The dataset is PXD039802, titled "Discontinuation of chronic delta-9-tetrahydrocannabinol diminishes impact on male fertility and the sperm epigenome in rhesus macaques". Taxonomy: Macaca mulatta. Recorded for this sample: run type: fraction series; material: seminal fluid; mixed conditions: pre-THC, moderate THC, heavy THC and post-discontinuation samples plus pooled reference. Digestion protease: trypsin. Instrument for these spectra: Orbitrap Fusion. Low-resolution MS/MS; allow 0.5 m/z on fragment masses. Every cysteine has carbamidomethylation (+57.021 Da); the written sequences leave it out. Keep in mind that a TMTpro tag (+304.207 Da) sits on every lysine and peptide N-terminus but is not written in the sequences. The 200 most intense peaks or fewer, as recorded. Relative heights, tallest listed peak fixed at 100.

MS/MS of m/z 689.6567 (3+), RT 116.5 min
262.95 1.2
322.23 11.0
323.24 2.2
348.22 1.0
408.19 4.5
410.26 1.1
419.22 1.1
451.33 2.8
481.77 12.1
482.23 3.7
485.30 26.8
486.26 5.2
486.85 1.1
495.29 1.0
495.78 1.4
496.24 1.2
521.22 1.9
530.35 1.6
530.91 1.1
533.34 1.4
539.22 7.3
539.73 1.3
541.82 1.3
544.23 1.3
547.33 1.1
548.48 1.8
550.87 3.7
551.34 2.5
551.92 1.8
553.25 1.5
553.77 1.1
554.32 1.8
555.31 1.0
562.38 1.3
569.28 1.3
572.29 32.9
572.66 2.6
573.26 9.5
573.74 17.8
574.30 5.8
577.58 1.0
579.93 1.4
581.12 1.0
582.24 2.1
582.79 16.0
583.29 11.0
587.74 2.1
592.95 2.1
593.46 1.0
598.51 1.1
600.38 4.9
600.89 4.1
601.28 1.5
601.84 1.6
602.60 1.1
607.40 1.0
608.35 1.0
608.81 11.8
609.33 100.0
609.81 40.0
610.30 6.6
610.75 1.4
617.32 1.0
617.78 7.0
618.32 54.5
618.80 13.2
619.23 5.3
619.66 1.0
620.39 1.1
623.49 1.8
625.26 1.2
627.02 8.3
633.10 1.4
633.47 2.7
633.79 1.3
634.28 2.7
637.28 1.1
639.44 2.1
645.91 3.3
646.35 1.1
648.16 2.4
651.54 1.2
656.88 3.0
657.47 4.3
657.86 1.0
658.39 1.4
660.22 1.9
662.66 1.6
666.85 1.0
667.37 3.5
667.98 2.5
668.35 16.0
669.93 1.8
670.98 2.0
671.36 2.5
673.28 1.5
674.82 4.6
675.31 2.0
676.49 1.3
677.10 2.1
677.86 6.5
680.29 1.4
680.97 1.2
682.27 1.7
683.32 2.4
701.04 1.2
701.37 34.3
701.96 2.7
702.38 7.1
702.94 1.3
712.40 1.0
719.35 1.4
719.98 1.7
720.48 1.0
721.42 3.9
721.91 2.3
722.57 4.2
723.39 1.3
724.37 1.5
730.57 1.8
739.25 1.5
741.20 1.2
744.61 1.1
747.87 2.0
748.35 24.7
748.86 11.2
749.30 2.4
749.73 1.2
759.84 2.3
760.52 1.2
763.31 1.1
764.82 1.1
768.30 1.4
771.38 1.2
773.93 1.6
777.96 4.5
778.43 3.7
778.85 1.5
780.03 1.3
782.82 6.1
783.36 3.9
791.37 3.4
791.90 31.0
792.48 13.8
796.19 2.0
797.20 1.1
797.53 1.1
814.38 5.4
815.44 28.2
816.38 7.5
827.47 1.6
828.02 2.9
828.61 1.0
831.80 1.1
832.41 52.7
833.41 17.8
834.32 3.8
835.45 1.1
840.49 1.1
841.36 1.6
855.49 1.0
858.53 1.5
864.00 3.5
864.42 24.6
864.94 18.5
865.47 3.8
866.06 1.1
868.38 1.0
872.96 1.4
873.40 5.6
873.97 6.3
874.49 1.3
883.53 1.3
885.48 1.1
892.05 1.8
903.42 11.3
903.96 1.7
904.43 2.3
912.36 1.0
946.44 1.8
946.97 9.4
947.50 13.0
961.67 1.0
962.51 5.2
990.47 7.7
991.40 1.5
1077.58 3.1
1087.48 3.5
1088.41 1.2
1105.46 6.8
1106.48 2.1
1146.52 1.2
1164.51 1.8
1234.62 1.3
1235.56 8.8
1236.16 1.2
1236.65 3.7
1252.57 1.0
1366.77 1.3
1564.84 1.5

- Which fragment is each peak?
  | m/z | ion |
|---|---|
| 322.23 | y(2) |
| 481.77 | b(5)++ |
| 485.30 | y(3) |
| 486.26 | y(3) isotope |
| 572.29 | y(4) |
| 573.74 | b(7)-H2O++ |
| 582.79 | b(7)++ |
| 609.33 | b(8)-H2O++ |
| 618.32 | b(8)++ |
| 627.02 | y(10)++ |
| 668.35 | b(3) |
| 683.32 | y(5)-H2O |
| 701.37 | y(5) |
| 748.35 | b(10)++ |
| 791.90 | b(11)++ |
| 814.38 | y(6)-H2O |
| 815.44 | b(4) |
| 816.38 | b(4) isotope |
| 832.41 | y(6) |
| 833.41 | y(6) isotope |
| 864.42 | b(12)-H2O++ |
| 873.40 | b(12)++ |
| 903.42 | y(7) |
| 946.97 | b(13)++ |
| 962.51 | b(5) |
| 990.47 | y(8) |
| 991.40 | y(8) isotope |
| 1077.58 | b(6) |
| 1087.48 | y(9)-H2O |
| 1088.41 | y(9)-H2O isotope |
| 1105.46 | y(9) |
| 1106.48 | y(9) isotope |
| 1235.56 | b(8) or y(10)-NH3 |

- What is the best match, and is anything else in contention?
  SEFFFDSAMESYFR - very strong

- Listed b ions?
  b3, b4, b5, b6, b7, b8, b10, b11, b12 and b13.

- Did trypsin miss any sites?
  There are none.

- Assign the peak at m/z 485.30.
  At m/z 485.30: y(3), corresponding to the last 3 residues (YFR), charge 1+.